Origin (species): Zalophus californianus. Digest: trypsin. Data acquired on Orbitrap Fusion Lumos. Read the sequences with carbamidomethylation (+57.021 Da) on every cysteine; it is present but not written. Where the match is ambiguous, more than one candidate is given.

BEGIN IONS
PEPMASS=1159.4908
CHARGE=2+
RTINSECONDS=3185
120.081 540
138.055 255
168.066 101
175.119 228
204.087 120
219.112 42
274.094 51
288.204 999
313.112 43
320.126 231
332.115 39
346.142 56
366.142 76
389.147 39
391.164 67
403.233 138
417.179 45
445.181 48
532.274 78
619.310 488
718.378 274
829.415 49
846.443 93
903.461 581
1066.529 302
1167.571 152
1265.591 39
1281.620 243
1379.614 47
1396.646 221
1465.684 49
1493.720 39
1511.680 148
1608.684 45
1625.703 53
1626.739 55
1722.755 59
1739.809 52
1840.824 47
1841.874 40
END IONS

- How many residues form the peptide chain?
  The peptide has 21 residues.

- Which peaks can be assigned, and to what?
  120.081 imm F | 175.119 y_1 | 219.112 internal FA | 288.204 y_2 | 320.126 b_3 | 391.164 b_4 | 403.233 y_3 | 417.179 internal STNN | 532.274 y_4 | 619.310 y_5 | 718.378 y_6 | 829.415 y_7-NH3 | 846.443 y_7 | 903.461 y_8 | 1066.529 y_9 | 1167.571 y_10 | 1281.620 y_11 | 1379.614 y_12-NH3 | 1396.646 y_12 | 1511.680 y_13 | 1608.684 y_14-NH3 | 1625.703 y_14 | 1722.755 y_15-NH3 | 1840.824 y_16

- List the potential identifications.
  GDFASTNNN(+0.98)DNTYGQVSEDLR - 0.98

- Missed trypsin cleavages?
  No site was missed.

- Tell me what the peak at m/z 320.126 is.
  The ion observed at m/z 320.126 is b_3. It represents the first 3 residues (GDF), charge 1+.

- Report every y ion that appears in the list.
  y1, y2, y3, y4, y5, y6, y7, y8, y9, y10, y11, y12, y13, y14 and y16.

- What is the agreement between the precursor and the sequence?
  The calculated m/z comes out at 1159.4938, for an error of -2.6 ppm.